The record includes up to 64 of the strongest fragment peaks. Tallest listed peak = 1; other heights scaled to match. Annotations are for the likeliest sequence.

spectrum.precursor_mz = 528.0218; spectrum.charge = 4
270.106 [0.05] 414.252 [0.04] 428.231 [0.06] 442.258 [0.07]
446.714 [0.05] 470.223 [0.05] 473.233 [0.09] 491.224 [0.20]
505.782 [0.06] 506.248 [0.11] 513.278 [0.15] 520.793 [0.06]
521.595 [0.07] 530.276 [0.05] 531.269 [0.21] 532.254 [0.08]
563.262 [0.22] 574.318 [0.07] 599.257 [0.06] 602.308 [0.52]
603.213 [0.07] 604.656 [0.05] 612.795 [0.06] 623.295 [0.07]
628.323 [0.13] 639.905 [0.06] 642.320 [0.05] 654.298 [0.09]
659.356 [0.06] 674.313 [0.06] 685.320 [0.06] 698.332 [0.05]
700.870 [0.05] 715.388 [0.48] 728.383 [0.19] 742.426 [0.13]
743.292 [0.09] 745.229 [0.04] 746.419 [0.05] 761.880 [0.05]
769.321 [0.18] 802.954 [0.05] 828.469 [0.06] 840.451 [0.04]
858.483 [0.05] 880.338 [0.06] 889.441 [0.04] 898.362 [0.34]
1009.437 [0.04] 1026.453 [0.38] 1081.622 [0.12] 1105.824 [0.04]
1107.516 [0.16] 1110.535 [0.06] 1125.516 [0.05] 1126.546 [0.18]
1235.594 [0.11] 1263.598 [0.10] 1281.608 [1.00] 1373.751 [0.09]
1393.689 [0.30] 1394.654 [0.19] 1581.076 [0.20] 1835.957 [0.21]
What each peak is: y11 = 1281.608; b6 = 602.308; b7 = 715.388; y8 = 1026.453; y7 = 898.362; y9++ = 563.262; b5 = 531.269; y16 = 1835.957; y4 = 491.224; b14++ = 728.383; y6 = 769.321; y9-H2O = 1107.516; y11-H2O = 1263.598; y5 = 654.298; internal-KEAI = 442.258; a6 = 574.318; y10++ = 612.795; y7-H2O = 880.338; b8 = 828.469; y9 = 1125.516; y8-NH3 = 1009.437
Sequences that fit:
  SSVKEAIIGVVKEDYPHTH	0.99
PTMs: none; Elemental formula: C94H149N25O30; Precursor error: -15.2 ppm; Backbone bonds with an ion: 12 of 18; From protein: Myocardin related transcription factor B (Mrtfb, A0A8I6GJE3); Residues: 198-216; Measured neutral mass: 2108.058 Da; Residues the ladder does not order: S1-V3, K4-E5, P16-H19

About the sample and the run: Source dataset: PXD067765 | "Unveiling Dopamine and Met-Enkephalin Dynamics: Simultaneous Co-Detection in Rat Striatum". Sample from Rattus norvegicus. Fast-scan cyclic voltammetry at carbon microelectrodes was used to co-detect dopamine and met-enkephalin release in rat striatal slices under electrical stimulation of varying parameters. Peptides released from slices were captured on C18 microbeads and analysed by mass spectrometry to validate the enkephalin signals. Recorded for this sample: material: striatal slice releasate; extract: C18 microbead capture. No protease step here; the peptides were measured undigested. The mass spectrometer was timsTOF Pro 2.